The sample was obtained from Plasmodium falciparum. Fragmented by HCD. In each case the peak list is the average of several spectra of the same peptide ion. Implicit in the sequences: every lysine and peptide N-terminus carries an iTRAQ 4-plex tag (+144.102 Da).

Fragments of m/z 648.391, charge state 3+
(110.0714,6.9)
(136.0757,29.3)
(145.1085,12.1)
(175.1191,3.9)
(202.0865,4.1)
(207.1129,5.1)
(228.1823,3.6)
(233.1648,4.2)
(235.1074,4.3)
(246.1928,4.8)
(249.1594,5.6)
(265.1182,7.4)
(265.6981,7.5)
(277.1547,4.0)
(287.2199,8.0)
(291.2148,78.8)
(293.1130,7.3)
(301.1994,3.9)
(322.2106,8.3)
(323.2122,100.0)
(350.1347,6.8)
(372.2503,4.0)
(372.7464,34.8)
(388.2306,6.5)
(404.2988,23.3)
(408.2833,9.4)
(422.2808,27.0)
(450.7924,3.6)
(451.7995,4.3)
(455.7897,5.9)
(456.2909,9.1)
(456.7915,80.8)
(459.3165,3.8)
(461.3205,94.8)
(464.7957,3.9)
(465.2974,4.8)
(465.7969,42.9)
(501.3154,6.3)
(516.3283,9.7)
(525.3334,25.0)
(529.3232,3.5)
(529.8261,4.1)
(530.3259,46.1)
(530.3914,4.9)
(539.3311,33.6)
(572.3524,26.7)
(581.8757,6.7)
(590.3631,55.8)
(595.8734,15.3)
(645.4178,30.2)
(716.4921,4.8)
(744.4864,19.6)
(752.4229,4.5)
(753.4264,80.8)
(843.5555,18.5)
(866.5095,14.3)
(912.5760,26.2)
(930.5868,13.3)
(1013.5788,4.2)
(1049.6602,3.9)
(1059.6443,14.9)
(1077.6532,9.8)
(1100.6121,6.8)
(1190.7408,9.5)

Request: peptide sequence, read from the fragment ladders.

The precursor has m/z 648.391 and charge 3+, which gives a neutral mass of 1942.151 Da.

In the y series, reading runs from the C-terminus and begins at water plus a proton (19.018):
y1 291.2148: +272.1970 = K(+144.10)
y2 404.2988: +113.0840 = L/I
y3 461.3205: +57.0217 = G
y4 590.3631: +129.0426 = E
y5 753.4264: +163.0633 = Y
y6 866.5095: +113.0831 = L/I
y7 1013.5788: +147.0693 = F
y8 1100.6121: +87.0333 = S
Last y ion to MH+: 842.55 = a gap of unknown composition

b ladder, starting at 1.007 for a proton, read from the N-terminus:
b2 530.3914: +529.3841 = maybe K(+144.10) + L/I, after taking off the terminal +144.10; order not shown
b3 645.4178: +115.0264 = D
b4 744.4864: +99.0686 = V
b5 843.5555: +99.0691 = V
b6 930.5868: +87.0313 = S
b7 1077.6532: +147.0664 = F
b8 1190.7408: +113.0876 = L/I

These steps get as far as {529.3841}DVVSFLYEGLK, leaving the gaps open. Mass does not tell L from I, so L stands for either.

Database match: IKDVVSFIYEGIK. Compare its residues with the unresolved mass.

529.3841: [iTRAQ4plex]-IK[iTRAQ4plex], 529.383 by calculation
Peptide mass: 1942.150 Da (calculated).

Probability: 99%
Peak annotations: 291.21 y(1) | 404.30 y(2) | 461.32 y(3) | 590.36 y(4) | 753.43 y(5) | 866.51 y(6) | 1013.58 y(7) | 1100.61 y(8) | 530.39 b(2) | 265.70 b(2)++ | 645.42 b(3) | 323.21 b(3)++ | 744.49 b(4) | 372.75 b(4)++ | 843.56 b(5) | 422.28 b(5)++ | 930.59 b(6) | 465.80 b(6)++ | 1077.65 b(7) | 539.33 b(7)++ | 1190.74 b(8) | 595.87 b(8)++ | 572.35 y(4)-H2O | 912.58 b(6)-H2O | 456.79 b(6)-H2O++ | 1059.64 b(7)-H2O | 530.33 b(7)-H2O++ | 716.49 a(4) | 1049.66 a(7) | 207.11 internal-SF-CO | 235.11 internal-SF | 249.16 internal-IY-CO | 265.12 internal-YE-CO | 277.15 internal-IY | 293.11 internal-YE | 350.13 internal-YEG | 388.23 internal-KD | 136.08 immonium Y | 145.11 whole tag